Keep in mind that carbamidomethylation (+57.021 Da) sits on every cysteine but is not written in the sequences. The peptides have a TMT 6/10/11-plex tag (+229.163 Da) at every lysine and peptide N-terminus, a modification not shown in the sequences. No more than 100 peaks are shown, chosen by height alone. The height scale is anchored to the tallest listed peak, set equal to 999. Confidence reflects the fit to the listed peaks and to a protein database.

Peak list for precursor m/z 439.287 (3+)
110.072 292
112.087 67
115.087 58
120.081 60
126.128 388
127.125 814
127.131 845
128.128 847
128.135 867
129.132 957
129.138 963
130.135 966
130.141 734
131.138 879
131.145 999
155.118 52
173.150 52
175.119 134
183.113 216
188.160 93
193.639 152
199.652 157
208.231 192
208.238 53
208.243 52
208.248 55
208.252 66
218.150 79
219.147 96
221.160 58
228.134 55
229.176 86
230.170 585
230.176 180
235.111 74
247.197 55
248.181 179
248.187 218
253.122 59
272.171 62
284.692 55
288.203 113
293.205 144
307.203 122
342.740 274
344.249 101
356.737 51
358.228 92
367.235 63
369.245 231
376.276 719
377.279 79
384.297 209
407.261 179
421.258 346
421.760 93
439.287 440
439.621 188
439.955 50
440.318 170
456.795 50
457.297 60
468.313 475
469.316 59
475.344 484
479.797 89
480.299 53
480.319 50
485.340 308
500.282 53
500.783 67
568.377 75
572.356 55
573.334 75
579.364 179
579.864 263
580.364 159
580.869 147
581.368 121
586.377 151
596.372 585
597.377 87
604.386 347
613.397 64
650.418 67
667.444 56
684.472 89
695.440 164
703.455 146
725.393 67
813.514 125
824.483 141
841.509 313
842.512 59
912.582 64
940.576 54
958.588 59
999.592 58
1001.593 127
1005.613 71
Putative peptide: RVQVEVK (confident)
Protein: Kinesin-like protein KIF13B (KIF13B, Q9NQT8)
Protein positions: 1030-1036
Taxon: Homo sapiens
Precursor neutral mass: 1314.839 Da
Order not shown by the fragments: none
Fragment ions: reporter 131.15, reporter 130.14, reporter 129.14, reporter 129.13, reporter 131.14, reporter 128.14, reporter 128.13, reporter 127.13, reporter 127.13, reporter 130.14, y1 376.28, tag ion 230.17, b3-NH3 596.37, y2 475.34, b2-NH3 468.31, precursor^3 439.29, reporter 126.13, y3 604.39, b5^2 421.26, b5 841.51, b2 485.34, precursor^3 iso1 439.62, b4-NH3 695.44, b1^2 193.64, y3-H2O 586.38, y4 703.46, b5-NH3 824.48, a5 813.51, b3^2 307.20, b5^2 iso1 421.76, b3-NH3 iso1 597.38, y1 iso1 377.28, R-NH3 immonium 112.09, b3 613.40, a6 912.58, b5 iso1 842.51, b2-NH3 iso1 469.32, internal VQ 228.13, b6 940.58, b4^2 356.74, precursor^3 iso2 439.96

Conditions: Origin (species): Homo sapiens. Conditions of this sample: run type: fraction series; material: cells; fraction: 5. Digestion protease: trypsin. Fragmentation by HCD; spectra measured on Q Exactive HF.